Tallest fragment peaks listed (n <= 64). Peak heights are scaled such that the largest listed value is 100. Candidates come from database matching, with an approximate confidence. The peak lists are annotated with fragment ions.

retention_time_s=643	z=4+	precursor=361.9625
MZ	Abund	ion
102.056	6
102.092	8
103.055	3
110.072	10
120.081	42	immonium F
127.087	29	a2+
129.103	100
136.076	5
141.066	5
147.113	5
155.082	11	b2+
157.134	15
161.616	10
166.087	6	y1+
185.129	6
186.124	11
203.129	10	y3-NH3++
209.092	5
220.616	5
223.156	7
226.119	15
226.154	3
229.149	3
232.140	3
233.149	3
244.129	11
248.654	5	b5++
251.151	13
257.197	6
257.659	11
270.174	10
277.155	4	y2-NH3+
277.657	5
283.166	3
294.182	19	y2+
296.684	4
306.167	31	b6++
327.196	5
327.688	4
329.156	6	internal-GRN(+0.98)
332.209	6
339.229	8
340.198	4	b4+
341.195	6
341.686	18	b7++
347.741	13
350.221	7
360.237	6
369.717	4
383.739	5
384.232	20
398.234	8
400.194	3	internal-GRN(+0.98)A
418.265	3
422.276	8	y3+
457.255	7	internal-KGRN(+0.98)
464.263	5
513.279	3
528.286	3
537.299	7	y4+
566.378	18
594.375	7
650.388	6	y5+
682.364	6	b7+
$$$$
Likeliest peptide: GPKGRN(+0.98)AILDKKF
Confidence: fairly high
Explained intensity: 35% | Bond coverage: 10 of 12 | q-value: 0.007 | Residues the ladder does not order: G1-P2, K3-G4

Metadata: Material from Nitrospira moscoviensis was analysed. The sample: strain: M-1; genome: NZ_CP011801.1; material: cells; medium: NOB mineral salts medium with nitrite; setting: membrane bioreactor, steady state; extract: membrane protein fraction (DDM solubilised). The digesting enzyme was chymotrypsin. These spectra were measured on Q Exactive.